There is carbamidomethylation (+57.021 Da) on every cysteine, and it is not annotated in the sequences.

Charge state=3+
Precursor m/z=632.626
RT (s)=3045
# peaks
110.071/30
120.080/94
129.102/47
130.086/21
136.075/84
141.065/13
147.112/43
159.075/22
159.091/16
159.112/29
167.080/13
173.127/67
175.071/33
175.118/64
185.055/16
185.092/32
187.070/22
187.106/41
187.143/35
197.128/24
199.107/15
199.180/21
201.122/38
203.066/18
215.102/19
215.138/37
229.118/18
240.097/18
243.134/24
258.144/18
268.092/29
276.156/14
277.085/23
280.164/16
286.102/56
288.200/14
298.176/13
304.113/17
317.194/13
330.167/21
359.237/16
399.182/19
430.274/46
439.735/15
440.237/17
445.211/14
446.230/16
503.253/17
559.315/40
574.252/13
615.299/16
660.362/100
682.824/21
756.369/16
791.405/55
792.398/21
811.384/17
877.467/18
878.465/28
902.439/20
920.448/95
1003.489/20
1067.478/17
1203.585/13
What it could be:
1. DSTLDPSLM[Oxidation]EMTEAALR [99%]
PTMs: oxidation on M9
Formula: C77H130N20O31S2
Intensity explained: 39%
Cleavages seen: 12 of 16
Protein: Alkaline phosphatase, placental type (ALPP, P05187)
Protein positions: 303-319
Protein's organism: Homo sapiens
Residues the ladder does not order: D1-S2, L4-D5, P6-L8
Assignments: 175.07 -> a(2) | 175.12 -> y(1) | 185.06 -> b(2)-H2O | 203.07 -> b(2) | 280.16 -> y(5)++ | 286.10 -> b(3)-H2O | 288.20 -> y(2) | 298.18 -> internal-PSL | 304.11 -> b(3) | 359.24 -> y(3) | 399.18 -> b(4)-H2O | 430.27 -> y(4) | 445.21 -> internal-PSLM[Oxidation] | 559.32 -> y(5) | 574.25 -> internal-PSLM[Oxidation]E | 660.36 -> y(6) | 682.82 -> y(12)++ | 791.41 -> y(7) | 811.38 -> b(8)-H2O | 902.44 -> y(8)-H2O | 920.45 -> y(8) | 1067.48 -> y(9)

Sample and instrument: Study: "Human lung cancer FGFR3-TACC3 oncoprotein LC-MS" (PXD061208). This sample is of Homo sapiens origin. The study looks for interaction partners that may mediate oncogenesis driven by the FGFR3-TACC3 fusion in lung cancer. FLAG immunoprecipitates from A549 cells expressing FGFR3 or one of two FGFR3-TACC3 fusion variants (FTS, FTL) were analysed by label-free quantitative proteomics. RIPA lysis, anti-FLAG M2 bead immunoprecipitation, FASP trypsin digestion; nanoLC (C18, 60 min gradient) on Orbitrap Exploris 480 with FAIMS (-40/-60 V), DDA HCD, label-free. Digestion of the proteins employed trypsin. Which instrument and fragmentation? Orbitrap Exploris 480 and HCD.